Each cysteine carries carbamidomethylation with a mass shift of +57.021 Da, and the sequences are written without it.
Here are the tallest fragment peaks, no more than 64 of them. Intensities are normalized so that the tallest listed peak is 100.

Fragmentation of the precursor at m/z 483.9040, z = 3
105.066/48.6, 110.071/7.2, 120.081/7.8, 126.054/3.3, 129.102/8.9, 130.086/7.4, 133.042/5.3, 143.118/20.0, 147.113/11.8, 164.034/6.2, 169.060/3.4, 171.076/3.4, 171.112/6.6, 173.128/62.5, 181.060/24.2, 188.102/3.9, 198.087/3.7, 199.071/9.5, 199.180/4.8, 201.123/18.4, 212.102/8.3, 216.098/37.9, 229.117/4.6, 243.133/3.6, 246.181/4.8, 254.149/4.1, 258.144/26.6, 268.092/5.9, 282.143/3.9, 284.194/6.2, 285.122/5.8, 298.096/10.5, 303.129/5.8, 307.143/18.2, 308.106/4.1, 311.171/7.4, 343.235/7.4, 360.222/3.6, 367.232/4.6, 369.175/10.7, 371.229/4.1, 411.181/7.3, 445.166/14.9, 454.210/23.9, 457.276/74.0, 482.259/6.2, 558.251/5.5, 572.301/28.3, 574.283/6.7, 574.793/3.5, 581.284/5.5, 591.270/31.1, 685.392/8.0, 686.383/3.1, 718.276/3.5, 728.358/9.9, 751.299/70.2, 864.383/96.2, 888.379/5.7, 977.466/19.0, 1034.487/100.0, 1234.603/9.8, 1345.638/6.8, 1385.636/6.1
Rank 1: SQSLGIICHFCK
Est. probability: 0.99
Modified residues: only the fixed ones
Chemical formula: C62H100N18O18S2
Calculated mass: 1448.6904 Da
Intensity explained: 68%
Backbone bonds with an ion: 10 of 11
Stretches of unproven order: S1-Q2
Peaks accounted for: 1034.487 -> y8+, 864.383 -> y6+, 751.299 -> y5+, 173.128 -> internal-SL-CO, 216.098 -> b2+, 591.270 -> y4+, 258.144 -> internal-SLG, 454.210 -> y3+, 143.118 -> internal-LG-CO, 977.466 -> y7+, 201.123 -> internal-SL, 307.143 -> y2+, 445.166 -> internal-CHF, 147.113 -> y1+, 298.096 -> internal-CH, 1234.603 -> y10+, 199.071 -> b2-NH3+, 129.102 -> y1-H2O+, 120.081 -> immonium F, 130.086 -> y1-NH3+, 411.181 -> internal-ICH, 110.071 -> immonium H, 1345.638 -> y11-NH3+, 171.112 -> internal-LG, 284.194 -> internal-LGI, 285.122 -> b3-H2O+, 303.129 -> b3+, 558.251 -> internal-ICHF, 133.042 -> immonium C(cam), 371.229 -> internal-SLGI, 308.106 -> internal-FC, 188.102 -> a2+, 198.087 -> b2-H2O+

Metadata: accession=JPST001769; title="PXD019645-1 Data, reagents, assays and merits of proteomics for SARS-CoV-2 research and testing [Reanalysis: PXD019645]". Protease used: trypsin. Mass spectrometer used: Orbitrap Fusion Lumos.